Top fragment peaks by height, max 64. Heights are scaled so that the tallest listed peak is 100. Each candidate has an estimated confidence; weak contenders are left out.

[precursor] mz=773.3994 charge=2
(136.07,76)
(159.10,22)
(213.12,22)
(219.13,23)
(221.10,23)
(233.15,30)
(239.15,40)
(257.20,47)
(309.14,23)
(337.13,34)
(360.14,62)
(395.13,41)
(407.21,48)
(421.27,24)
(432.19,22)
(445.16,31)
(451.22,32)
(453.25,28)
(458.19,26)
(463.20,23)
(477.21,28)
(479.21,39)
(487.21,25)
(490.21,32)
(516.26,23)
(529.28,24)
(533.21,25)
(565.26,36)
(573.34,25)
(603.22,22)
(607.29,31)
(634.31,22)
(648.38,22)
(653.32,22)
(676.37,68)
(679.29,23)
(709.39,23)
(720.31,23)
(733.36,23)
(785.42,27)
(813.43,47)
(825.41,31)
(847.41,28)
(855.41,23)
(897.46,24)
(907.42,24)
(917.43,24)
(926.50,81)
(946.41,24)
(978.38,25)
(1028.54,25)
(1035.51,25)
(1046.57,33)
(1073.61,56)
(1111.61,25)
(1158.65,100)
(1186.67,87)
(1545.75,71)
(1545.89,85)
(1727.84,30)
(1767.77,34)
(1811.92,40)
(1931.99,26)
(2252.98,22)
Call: RVLGFCHLFLPDE
Estimated probability: 0.99
Lower-ranked matches: n/a
Molecular formula: C72H108N18O18S | Precursor error: +2.1 ppm | Explained intensity: 32% | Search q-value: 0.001 | From protein: Sodium/potassium-transporting ATPase subunit alpha-1 (ATP1A1, P05023) | Protein positions: 551-563 | Order not shown by the fragments: R1-F5, P11-E13
Matched peaks: 239.15 b2-NH3+ | 360.14 y3+ | 407.21 b7++ | 445.16 internal-GFCH | 487.21 y8++ | 573.34 b5+ | 676.37 b6+ | 733.36 y6+ | 785.42 a7+ | 813.43 b7+ | 926.50 b8+ | 1073.61 b9+ | 1158.65 a10+ | 1186.67 b10+

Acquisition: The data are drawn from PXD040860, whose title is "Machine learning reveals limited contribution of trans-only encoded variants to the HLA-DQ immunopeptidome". The sample material stems from Homo sapiens. The sample: run type: fraction series; strain: IHW09013; material: HLA-homozygous B lymphoblastoid cells; medium: RPMI with 15% fetal bovine serum and sodium pyruvate; extract: HLA-DQ-bound peptides (SPVL3 antibody affinity eluate); fraction: RP-HPLC fraction 26. The spectra come from peptides that were not subjected to protease digestion. Measured on TripleTOF 5600.